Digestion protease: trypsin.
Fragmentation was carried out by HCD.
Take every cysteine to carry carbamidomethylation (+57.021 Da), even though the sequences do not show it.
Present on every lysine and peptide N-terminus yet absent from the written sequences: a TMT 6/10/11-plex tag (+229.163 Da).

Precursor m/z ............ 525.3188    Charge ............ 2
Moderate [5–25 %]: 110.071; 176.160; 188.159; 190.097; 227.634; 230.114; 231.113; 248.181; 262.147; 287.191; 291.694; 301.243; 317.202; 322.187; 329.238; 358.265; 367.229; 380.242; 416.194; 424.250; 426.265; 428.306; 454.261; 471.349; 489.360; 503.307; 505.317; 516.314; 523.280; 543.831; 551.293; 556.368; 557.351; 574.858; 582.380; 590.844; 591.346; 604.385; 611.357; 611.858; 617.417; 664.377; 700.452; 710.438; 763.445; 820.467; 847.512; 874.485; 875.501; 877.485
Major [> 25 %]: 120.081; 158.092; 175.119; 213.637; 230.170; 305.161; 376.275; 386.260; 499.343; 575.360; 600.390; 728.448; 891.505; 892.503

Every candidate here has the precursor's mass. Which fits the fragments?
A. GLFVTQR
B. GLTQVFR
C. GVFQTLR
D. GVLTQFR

The answer is D. The counts of b and y ions that match are 3 for A, 5 for B, 5 for C and 10 for D.

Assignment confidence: 99%
What each peak is: 120.081 immonium F | 158.092 y1-NH3 | 175.119 y1 | 230.170 whole tag | 287.191 b1 | 305.161 y2-NH3 | 322.187 y2 | 358.265 a2 | 386.260 b2 | 471.349 a3 | 499.343 b3 | 516.314 precursor-H2O^2 | 551.293 y4 | 582.380 b4-H2O | 600.390 b4 | 664.377 y5 | 700.452 a5 | 710.438 b5-H2O | 728.448 b5 | 763.445 y6